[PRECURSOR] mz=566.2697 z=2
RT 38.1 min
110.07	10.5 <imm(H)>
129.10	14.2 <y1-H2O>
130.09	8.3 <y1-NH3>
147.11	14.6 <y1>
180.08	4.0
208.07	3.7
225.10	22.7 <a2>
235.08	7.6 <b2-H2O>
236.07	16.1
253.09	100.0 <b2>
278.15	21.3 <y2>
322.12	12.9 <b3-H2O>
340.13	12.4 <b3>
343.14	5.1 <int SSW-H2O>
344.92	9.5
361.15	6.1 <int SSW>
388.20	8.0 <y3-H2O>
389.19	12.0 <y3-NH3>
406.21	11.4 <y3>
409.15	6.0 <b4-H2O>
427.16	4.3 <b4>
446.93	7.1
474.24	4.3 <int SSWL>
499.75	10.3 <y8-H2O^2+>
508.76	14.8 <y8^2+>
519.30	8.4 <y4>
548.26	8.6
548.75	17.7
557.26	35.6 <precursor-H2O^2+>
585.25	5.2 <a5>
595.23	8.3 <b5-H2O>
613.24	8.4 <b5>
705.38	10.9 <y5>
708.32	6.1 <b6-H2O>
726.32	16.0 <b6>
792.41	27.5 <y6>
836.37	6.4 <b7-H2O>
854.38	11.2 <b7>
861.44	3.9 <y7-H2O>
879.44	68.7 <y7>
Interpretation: DHSSWLQMK
Conf.: 99%
Modified residues: none
Formula: C49H74N14O15S
Matched intensity: 89%
Backbone bonds with an ion: 8 of 8
Species: Homo sapiens
Order taken from the database: none

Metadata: Sample species: Homo sapiens. Protease for the digest: trypsin. Peptide fragmentation: HCD.